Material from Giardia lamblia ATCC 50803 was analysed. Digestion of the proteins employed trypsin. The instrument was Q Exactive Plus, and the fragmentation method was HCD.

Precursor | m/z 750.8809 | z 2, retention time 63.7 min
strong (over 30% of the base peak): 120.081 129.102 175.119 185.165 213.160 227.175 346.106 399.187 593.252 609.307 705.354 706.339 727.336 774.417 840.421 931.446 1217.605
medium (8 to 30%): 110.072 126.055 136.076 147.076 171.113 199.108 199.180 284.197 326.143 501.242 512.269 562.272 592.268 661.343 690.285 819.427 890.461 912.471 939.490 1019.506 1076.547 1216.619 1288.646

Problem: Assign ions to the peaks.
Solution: 175.119 y1, 501.242 y4, 727.336 y6, 840.421 y7, 939.490 y8, 1076.547 y9, 326.143 b3, 562.272 b5, 661.343 b6, 110.072 imm(H)

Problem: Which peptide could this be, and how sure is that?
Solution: PNNVHVIPEPNDR
Assignment confidence: secure

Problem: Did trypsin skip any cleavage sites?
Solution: No missed sites.